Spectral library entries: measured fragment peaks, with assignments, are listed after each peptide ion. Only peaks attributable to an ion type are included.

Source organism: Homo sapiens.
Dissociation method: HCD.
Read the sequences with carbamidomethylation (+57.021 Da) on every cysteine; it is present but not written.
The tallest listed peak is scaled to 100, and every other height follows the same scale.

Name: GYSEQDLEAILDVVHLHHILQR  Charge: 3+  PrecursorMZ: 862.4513
101.07[16] = imm(Q)
102.06[10] = imm(E)
110.07[25] = imm(H)
136.08[73] = imm(Y)
175.12[28] = y1
189.09[17] = int. SE-CO
193.10[100] = a2
199.07[20] = int. SE-H2O
201.12[17] = int. DL-CO
217.08[31] = int. SE
221.09[42] = b2
229.12[12] = int. DL
240.10[11] = int. EQ-H2O
243.13[9] = int. LE
244.09[16] = int. QD
258.11[9] = int. EQ
290.11[22] = b3-H2O
308.12[23] = b3
314.17[12] = int. LEA
345.14[13] = int. SEQ
416.26[18] = y3
419.16[16] = b4-H2O
429.20[12] = int. DLEA
460.17[11] = int. SEQD
527.31[13] = y8(2+)
529.35[15] = y4
576.84[9] = y9(2+)
626.38[18] = y10(2+)
666.40[30] = y5
683.89[11] = y11(2+)
684.39[12] = y11(2+) 13C
740.43[29] = y12(2+)
796.97[16] = y13(2+)
797.47[20] = y13(2+) 13C
803.46[49] = y6
832.49[37] = y14(2+)
832.99[43] = y14(2+) 13C
888.51[10] = y15-NH3(2+)
897.01[27] = y15(2+)
897.51[34] = y15(2+) 13C
916.55[24] = y7
953.55[25] = y16(2+)
1011.07[25] = y17(2+)
1053.61[39] = y8
1066.59[17] = y18-NH3(2+)
1075.10[9] = y18(2+)
1152.68[20] = y9
1183.13[10] = y20(2+)
1251.74[10] = y10
1366.76[15] = y11
1479.85[14] = y12
Est. probability: 0.99

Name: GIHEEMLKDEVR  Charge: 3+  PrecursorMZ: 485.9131
104.05[6] = imm(M)
110.07[43] = imm(H)
143.12[66] = a2
171.11[4] = b2
175.12[10] = y1
231.10[2] = int. EE-CO
239.11[4] = int. HE-CO
242.19[2] = int. LK
245.08[2] = int. DE
249.10[3] = int. HE-H2O
257.16[2] = y2-NH3
259.09[5] = int. EE
267.11[16] = int. HE
274.19[26] = y2
290.16[8] = b3-H2O
308.17[13] = b3
315.17[5] = y5-NH3(2+)
323.68[15] = y5(2+)
378.14[3] = int. HEE-H2O
380.22[4] = y6(2+)
390.13[2] = int. EEM
396.15[9] = int. HEE
403.23[20] = y3
429.21[100] = y10(3+)
437.21[5] = b4
445.74[6] = y7(2+)
466.91[8] = y11(3+)
479.91[3] = precursor-H2O(3+)
480.24[4] = precursor-H2O(3+) 13C
510.26[6] = y8(2+)
518.26[85] = y4
527.19[12] = int. HEEM
565.78[11] = y9-H2O(2+)
566.25[27] = b5
574.78[26] = y9(2+)
634.31[3] = y10-H2O(2+)
643.31[81] = y10(2+)
646.35[52] = y5
669.30[5] = a6
697.29[29] = b6
759.43[14] = y6
782.38[3] = a7
810.38[9] = b7
890.48[8] = y7
1019.51[14] = y8
1148.56[12] = y9
Est. probability: 0.99

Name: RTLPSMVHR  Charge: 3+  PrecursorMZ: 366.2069
110.07[14] = imm(H)
112.09[3] = imm(R-NH3)
156.59[10] = y2(2+)
157.10[3] = int. PS-CO
157.11[4] = y1-H2O
158.09[4] = y1-NH3
175.12[50] = y1
185.09[3] = int. PS
206.13[7] = y3(2+)
234.65[3] = b4(2+)
237.13[4] = int. VH
258.16[14] = b2
271.65[3] = y4(2+)
294.17[5] = y2-H2O
295.15[10] = y2-NH3
312.18[55] = y2
343.25[28] = a3
360.20[9] = precursor-H2O(3+)
363.69[6] = y6(2+)
371.24[100] = b3
394.22[4] = y3-NH3
411.25[74] = y3
527.33[15] = a5
537.32[25] = b5-H2O
542.29[37] = y4
555.33[56] = b5
611.31[7] = y5-H2O
629.32[43] = y5
658.37[15] = a6
668.35[3] = b6-H2O
686.37[23] = b6
726.37[7] = y6
Est. probability: 0.99

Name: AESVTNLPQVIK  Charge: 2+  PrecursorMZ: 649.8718
102.06[15] = imm(E)
129.10[20] = y1-H2O
130.09[16] = y1-NH3
147.11[36] = y1
159.11[33] = int. SV-CO
173.09[68] = a2
187.11[17] = int. SV
201.09[73] = b2
201.12[7] = int. VT
211.14[5] = int. LP
216.10[20] = int. TN
226.12[30] = int. PQ
260.20[13] = y2
270.11[60] = b3-H2O
288.12[35] = b3
288.15[6] = int. SVT
325.19[68] = int. NLP
329.18[9] = int. TNL
359.27[12] = y3
369.18[9] = b4-H2O
438.27[17] = int. LPQV
584.38[100] = y5
697.46[21] = y6
811.50[19] = y7
912.55[52] = y8
1011.63[10] = y9
1098.65[12] = y10
Est. probability: 0.99